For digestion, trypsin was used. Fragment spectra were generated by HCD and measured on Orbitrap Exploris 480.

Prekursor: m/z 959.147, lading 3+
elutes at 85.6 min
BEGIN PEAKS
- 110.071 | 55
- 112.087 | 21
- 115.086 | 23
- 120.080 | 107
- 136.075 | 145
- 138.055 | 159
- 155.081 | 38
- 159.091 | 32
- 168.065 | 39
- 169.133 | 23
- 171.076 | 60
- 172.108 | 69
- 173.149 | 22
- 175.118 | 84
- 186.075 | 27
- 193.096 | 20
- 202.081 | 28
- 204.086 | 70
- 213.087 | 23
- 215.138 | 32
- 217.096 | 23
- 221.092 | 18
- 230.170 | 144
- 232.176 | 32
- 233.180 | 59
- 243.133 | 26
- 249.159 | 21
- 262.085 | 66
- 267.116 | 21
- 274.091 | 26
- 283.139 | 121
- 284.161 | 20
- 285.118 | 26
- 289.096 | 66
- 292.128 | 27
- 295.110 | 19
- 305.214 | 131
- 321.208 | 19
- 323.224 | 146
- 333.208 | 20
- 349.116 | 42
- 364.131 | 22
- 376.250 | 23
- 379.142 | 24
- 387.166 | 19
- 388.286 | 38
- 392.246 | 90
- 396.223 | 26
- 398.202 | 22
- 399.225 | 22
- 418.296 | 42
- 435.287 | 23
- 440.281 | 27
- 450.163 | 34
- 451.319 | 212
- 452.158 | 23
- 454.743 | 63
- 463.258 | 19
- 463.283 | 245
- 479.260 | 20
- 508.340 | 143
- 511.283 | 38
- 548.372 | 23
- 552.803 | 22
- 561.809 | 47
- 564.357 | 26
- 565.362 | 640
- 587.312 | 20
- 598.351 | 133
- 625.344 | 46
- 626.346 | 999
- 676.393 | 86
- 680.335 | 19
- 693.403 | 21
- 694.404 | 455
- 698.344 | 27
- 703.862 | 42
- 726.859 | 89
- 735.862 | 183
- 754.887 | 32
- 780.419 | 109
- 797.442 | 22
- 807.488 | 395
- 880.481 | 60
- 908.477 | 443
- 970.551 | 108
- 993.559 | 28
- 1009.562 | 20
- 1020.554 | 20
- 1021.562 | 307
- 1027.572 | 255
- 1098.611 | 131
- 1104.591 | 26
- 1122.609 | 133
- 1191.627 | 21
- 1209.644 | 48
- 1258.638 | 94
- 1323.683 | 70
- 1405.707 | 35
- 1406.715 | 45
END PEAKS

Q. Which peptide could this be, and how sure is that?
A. [TMTpro]-SAYPGQITSNM[Oxidation]FC[Carbamidomethyl]AGYLEGGK[TMTpro]
Match probability: 0.99
Other possibilities: none in contention

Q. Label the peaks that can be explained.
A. 451.319 [y1], 508.340 [y2], 565.362 [y3], 694.404 [y4], 807.488 [y5], 970.551 [y6], 1027.572 [y7], 1098.611 [y8], 1258.638 [y9], 1405.707 [y10], 392.246 [b1], 463.283 [b2], 626.346 [b3], 780.419 [b5], 908.477 [b6], 1021.562 [b7], 1122.609 [b8], 1209.644 [b9], 1323.683 [b10], 676.393 [y4-18], 1009.562 [y7-18], 1104.591 [b8-18], 1191.627 [b9-18], 1406.715 [b11-64], 435.287 [a2], 598.351 [a3], 880.481 [a6], 155.081 [int. PG], 193.096 [int. GY-28], 202.081 [int. SN], 215.138 [int. IT], 221.092 [int. GY], 243.133 [int. LE], 262.085 [int. NM[Oxidation]], 267.116 [int. M[Oxidation]F-28], 283.139 [int. PGQ], 289.096 [int. C[Carbamidomethyl]AG], 292.128 [int. AGY], 295.110 [int. M[Oxidation]F], 349.116 [int. SNM[Oxidation]], 379.142 [int. FC[Carbamidomethyl]A], 396.223 [int. PGQI], 450.163 [int. TSNM[Oxidation]], 452.158 [int. C[Carbamidomethyl]AGY], 120.080 [Imm-F], 136.075 [Imm-Y], 305.214 [whole tag]

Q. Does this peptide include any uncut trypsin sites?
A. None.